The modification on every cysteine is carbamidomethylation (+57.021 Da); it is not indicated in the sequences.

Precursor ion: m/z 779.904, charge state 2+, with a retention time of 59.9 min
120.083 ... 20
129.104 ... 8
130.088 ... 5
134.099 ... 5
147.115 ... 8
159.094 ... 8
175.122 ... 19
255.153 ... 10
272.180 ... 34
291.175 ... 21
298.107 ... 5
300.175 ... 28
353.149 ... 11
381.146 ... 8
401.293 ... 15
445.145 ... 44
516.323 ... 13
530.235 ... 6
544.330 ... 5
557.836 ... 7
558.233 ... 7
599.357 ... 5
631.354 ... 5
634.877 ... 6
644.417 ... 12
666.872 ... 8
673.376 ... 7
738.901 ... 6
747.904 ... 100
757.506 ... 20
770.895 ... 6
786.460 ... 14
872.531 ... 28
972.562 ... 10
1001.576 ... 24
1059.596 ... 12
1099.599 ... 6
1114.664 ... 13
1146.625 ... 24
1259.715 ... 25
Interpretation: (pyro)-QDAM(ox)LEDLKDLLR, probability 0.99
Mods: cyclisation to pyroglutamate on the N-terminus and oxidation on M4; Elemental formula: C66H111N17O24S; Explained intensity: 57%; Bond coverage: 10 of 12; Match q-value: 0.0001; Measured neutral mass: 1557.793 Da; Order not fixed by the main ion series: Q1-D2
Peak annotations:
120.083 ... 20 ?
129.104 ... 8 ?
130.088 ... 5 ?
134.099 ... 5 ?
147.115 ... 8 ?
159.094 ... 8 ?
175.122 ... 19 y1
255.153 ... 10 ?
272.180 ... 34 ?
291.175 ... 21 ?
298.107 ... 5 b3
300.175 ... 28 ?
353.149 ... 11 ?
381.146 ... 8 b4-CH4SO
401.293 ... 15 y3
445.145 ... 44 b4
516.323 ... 13 y4
530.235 ... 6 a5
544.330 ... 5 ?
557.836 ... 7 y9²⁺
558.233 ... 7 b5
599.357 ... 5 y10-CH4SO²⁺
631.354 ... 5 y10²⁺
634.877 ... 6 y11-CH4SO²⁺
644.417 ... 12 y5
666.872 ... 8 y11²⁺
673.376 ... 7 ?
738.901 ... 6 ?
747.904 ... 100 precursor-CH4SO²⁺
757.506 ... 20 y6
770.895 ... 6 precursor-H2O²⁺
786.460 ... 14 ?
872.531 ... 28 y7
972.562 ... 10 ?
1001.576 ... 24 y8
1059.596 ... 12 ?
1099.599 ... 6 ?
1114.664 ... 13 y9
1146.625 ... 24 ?
1259.715 ... 25 ?
Probably mixed in: WLLSSSVIEQLQR (2+, m/z 779.95): b2 300.175, y4 544.330, y5 673.376, y6 786.460, y8 972.562, y9 1059.596, y10 1146.625, y11 1259.715

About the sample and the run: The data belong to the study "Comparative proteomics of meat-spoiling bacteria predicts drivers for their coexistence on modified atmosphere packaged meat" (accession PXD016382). Digestion was done with trypsin. Mass spectrometer: Q Exactive HF-X. Fragmentation method: HCD.